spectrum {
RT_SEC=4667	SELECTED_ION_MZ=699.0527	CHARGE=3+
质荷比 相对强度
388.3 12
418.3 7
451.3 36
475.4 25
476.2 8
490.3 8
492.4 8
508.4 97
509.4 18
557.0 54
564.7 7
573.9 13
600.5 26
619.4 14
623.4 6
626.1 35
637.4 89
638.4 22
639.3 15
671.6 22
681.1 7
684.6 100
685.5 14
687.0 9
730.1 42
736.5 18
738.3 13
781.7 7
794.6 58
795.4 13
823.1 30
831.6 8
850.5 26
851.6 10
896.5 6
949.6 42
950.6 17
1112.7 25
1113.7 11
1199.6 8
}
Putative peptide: (+304.21)-IEFGVVYSC(+57.02)VEGK(+304.21)
How sure: 99%
PTMs: a TMTpro tag on the N-terminus, carbamidomethylation on C9 and a TMTpro tag on K13; Formula: C83[13C]14H153N17[15N]4O27S; Calculated mass: 2094.1317 Da; Precursor mass error: +2.2 ppm; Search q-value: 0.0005; Source protein: Inositol monophosphatase 1 (IMPA1, P29218); Neutral mass: 2094.136 Da; Residues whose order the peaks leave open: E2-V5
Fragment ions: 451.3 y1, 508.4 y2, 637.4 y3, 736.5 y4, 896.5 y5, 492.4 y6 2+, 573.9 y7 2+, 623.4 y8 2+, 418.3 b1, 850.5 b5, 949.6 b6, 475.4 b6 2+, 1112.7 b7, 557.0 b7 2+, 1199.6 b8, 600.5 b8 2+, 730.1 b10 2+, 794.6 b11 2+, 823.1 b12 2+, 490.3 y2-H2O, 619.4 y3-H2O, 564.7 y7-H2O 2+, 671.6 b9-H2O 2+, 509.4 y2 13C, 638.4 y3 13C, 851.6 b5 13C, 950.6 b6 13C, 1113.7 b7 13C

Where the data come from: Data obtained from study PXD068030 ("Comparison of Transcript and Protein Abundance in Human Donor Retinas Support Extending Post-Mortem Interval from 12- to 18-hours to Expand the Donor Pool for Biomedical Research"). In terms of species, the sample is from Homo sapiens. Retina punches were lysed in SDS/TEAB by bead beating and sonication, then S-Trap trypsin digested and TMTpro 16-plex labelled. The mixture was split into 20 online high-pH fractions, then run on low-pH 140-min RP LC on an Orbitrap Eclipse with SPS-MS3. Sample conditions: material: retina (macular punch inferior to fovea); mixed in multiplex: post-mortem interval 12 h and 18 h, 7 donors; fraction: high pH fraction 30% acetonitrile. Proteins were proteolysed with trypsin. Instrument and fragmentation method: Orbitrap Eclipse, CID. Fragment m/z values are accurate only to about 0.5.